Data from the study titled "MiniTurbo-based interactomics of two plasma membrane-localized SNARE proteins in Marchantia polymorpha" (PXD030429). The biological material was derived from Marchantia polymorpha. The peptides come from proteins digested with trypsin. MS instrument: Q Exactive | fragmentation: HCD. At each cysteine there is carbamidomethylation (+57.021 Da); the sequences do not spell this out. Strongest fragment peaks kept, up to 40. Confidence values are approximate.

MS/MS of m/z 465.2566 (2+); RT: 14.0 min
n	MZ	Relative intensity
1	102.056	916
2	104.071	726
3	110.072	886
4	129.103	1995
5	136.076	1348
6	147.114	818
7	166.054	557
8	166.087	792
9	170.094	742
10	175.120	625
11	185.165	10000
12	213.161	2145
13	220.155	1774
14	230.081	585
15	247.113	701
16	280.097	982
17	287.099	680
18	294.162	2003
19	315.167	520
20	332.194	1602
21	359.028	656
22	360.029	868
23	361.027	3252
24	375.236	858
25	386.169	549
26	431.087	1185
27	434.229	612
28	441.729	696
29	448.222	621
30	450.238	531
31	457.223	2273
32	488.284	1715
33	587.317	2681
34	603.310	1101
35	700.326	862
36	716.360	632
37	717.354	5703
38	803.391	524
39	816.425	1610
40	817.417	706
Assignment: IVNDGVNAK - 99%
Formula: C39H68N12O14; Monoisotopic mass: 928.4978 Da; Intensity explained: 50%; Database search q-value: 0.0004; Order not shown by the fragments: G5-V6, N7-A8
What each peak is:
  129.103 y1-H2O
  147.114 y1
  185.165 a2
  213.161 b2
  287.099 int. NDG
  315.167 y3-NH3
  332.194 y3
  386.169 int. VNDG
  488.284 y5
  603.310 y6
  700.326 y7-NH3
  717.354 y7
  816.425 y8
Apparently also in the isolation window: QSEPDVTR [z=2] - y1 175.120, y3 375.236, y5 587.317, y6 716.360, y7 803.391